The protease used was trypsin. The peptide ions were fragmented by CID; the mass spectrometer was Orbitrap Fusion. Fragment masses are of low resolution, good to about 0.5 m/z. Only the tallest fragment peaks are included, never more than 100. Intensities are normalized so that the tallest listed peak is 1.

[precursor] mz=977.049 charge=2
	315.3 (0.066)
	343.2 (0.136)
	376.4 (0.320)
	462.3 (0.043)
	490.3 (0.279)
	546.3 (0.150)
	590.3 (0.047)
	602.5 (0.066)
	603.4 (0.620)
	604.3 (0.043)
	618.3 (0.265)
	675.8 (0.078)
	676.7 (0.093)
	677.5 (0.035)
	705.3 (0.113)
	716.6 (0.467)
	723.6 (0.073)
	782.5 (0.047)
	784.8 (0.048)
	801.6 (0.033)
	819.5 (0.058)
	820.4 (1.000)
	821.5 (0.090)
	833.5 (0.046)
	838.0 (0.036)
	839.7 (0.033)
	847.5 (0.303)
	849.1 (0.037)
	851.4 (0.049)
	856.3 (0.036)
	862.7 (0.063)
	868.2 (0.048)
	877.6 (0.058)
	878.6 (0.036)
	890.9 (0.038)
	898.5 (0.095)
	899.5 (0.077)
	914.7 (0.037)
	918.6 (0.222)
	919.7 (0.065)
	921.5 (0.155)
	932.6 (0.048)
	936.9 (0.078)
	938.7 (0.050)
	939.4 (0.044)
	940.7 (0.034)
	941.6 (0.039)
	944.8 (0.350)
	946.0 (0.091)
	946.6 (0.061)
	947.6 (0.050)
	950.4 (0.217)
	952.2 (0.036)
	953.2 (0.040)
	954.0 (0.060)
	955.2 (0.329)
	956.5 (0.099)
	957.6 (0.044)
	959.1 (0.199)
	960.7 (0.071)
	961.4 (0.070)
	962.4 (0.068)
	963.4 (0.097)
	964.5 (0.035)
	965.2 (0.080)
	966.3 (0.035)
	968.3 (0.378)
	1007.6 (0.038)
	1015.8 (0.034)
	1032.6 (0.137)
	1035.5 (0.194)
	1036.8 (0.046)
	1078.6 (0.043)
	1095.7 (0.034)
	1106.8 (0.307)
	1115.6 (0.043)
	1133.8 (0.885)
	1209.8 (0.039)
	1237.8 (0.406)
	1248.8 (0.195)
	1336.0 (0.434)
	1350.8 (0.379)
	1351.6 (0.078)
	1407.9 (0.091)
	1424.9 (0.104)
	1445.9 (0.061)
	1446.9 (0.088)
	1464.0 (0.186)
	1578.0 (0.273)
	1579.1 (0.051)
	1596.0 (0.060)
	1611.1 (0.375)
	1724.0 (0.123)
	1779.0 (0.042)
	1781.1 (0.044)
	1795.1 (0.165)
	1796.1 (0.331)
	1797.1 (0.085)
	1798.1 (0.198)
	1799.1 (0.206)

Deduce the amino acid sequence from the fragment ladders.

The neutral mass calculated from the precursor m/z 977.049 and charge 2+ is 1952.083 Da.

y ions, from the C-terminus, starting at water plus a proton (19.018):
y1 376.4: +357.4 = K(+229.16)
y ion 546.3: +169.9 = perhaps A + V, or G + L/I (order unknown)
y ion 603.4: +57.1 = G
y ion 716.6: +113.2 = L/I
y ion 847.5: +130.9 = M
y ion 918.6: +71.1 = A
y ion 1032.6: +114.0 = N
y ion 1133.8: +101.2 = T
y ion 1248.8: +115.0 = D
y ion 1336.0: +87.2 = S
y ion 1464.0: +128.0 = Q
y ion 1611.1: +147.1 = F
Subtracting the last y ion from MH+: 342.0 = L/I with the terminal +229.16

b series, reading in from the N-terminus, initial value a proton (1.007):
b1 343.2: +342.2 = L/I with the terminal +229.16
b2 490.3: +147.1 = F
b3 618.3: +128.0 = Q
b4 705.3: +87.0 = S
b5 820.4: +115.1 = D
b6 921.5: +101.1 = T
b7 1035.5: +114.0 = N
b8 1106.8: +71.3 = A
b9 1237.8: +131.0 = M
b10 1350.8: +113.0 = L/I
b11 1407.9: +57.1 = G
b ion 1578.0: +170.1 = perhaps A + V, or G + L/I (order unknown)
Gap between the last b ion and the whole peptide (MH+, less water): 357.1 = K(+229.16)

Sequence with mass gaps: [TMT6plex]-LFQSDTNAMLG[gap 170.1]K[TMT6plex]. Any L could be I.

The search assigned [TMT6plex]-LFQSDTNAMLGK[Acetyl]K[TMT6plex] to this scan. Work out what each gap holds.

- K[Acetyl]: calculated 170.106, observed 170.1
Its calculated mass is 1952.081 Da, and the precursor gives 1952.083.

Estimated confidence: secure
Peak labels:
- a1, 315.3
- b1, 343.2
- y1, 376.4
- a2, 462.3
- b2, 490.3
- y2, 546.3
- y3, 603.4
- y3 iso1, 604.3
- b3, 618.3
- b4, 705.3
- y4, 716.6
- b5, 820.4
- b5 iso1, 821.5
- y5, 847.5
- y6, 918.6
- y6 iso1, 919.7
- b6, 921.5
- prec-H2O 2+, 968.3
- y7-NH3, 1015.8
- y7, 1032.6
- b7, 1035.5
- b8, 1106.8
- y8-H2O, 1115.6
- y8, 1133.8
- a9, 1209.8
- b9, 1237.8
- y9, 1248.8
- y10, 1336.0
- b10, 1350.8
- b10 iso1, 1351.6
- b11, 1407.9
- y11-H2O, 1445.9
- y11-NH3, 1446.9
- y11, 1464.0
- b12, 1578.0
- b12 iso1, 1579.1
- y12, 1611.1